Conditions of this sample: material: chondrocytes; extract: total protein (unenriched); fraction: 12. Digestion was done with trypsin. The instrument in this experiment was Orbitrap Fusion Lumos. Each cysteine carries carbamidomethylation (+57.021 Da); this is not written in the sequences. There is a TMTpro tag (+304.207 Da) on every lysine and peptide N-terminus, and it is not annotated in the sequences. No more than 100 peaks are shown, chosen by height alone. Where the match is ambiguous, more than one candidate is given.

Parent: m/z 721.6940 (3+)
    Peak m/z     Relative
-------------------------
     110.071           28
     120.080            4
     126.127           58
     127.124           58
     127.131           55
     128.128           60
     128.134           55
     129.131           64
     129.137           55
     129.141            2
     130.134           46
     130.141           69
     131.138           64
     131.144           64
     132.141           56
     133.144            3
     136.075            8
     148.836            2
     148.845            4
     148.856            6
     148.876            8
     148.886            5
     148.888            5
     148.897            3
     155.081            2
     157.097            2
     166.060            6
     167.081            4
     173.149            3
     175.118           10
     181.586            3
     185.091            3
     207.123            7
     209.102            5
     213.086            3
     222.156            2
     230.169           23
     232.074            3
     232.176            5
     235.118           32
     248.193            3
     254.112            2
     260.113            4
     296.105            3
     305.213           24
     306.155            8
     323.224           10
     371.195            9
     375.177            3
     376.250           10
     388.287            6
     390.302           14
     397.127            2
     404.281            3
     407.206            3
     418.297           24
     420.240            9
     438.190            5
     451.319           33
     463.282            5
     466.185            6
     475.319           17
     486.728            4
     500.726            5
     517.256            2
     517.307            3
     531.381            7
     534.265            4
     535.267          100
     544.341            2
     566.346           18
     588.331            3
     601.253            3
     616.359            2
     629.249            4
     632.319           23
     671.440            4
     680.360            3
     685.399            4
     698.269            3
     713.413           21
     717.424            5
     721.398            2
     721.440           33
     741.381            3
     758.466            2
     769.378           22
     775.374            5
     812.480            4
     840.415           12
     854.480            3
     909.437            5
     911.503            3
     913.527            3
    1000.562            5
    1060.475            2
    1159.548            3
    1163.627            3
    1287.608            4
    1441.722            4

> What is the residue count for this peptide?
It contains 13 residues.

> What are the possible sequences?
  DDPHACYSTVFDK, 0.99

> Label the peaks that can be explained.
- 110.071: imm H
- 120.080: imm F
- 126.127: reporter
- 127.124: reporter
- 127.131: reporter
- 128.128: reporter
- 128.134: reporter
- 129.131: reporter
- 129.137: reporter
- 129.141: reporter
- 130.134: reporter
- 130.141: reporter
- 131.138: reporter
- 131.144: reporter
- 132.141: reporter
- 133.144: reporter
- 136.075: imm Y
- 185.091: internal DP-CO
- 207.123: internal PH-CO
- 209.102: internal HA
- 213.086: internal DP
- 232.074: internal AC
- 235.118: internal PH
- 305.213: intact tag
- 306.155: internal PHA
- 420.240: b1
- 451.319: y1
- 466.185: internal PHAC
- 500.726: b6^2+
- 517.256: b2-H2O
- 535.267: b2
- 566.346: y2
- 629.249: internal PHACY
- 632.319: b3
- 713.413: y3
- 741.381: a4
- 769.378: b4
- 812.480: y4
- 840.415: b5
- 913.527: y5
- 1000.562: y6
- 1163.627: y7

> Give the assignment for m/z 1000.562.
m/z 1000.562 is due to y6, that is, the last 6 residues (STVFDK), charge 1+.

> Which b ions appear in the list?
b1, b2, b3, b4, b5 and b6.

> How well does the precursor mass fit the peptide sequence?
The deviation from the calculated m/z of 721.6939 is +0.1 ppm.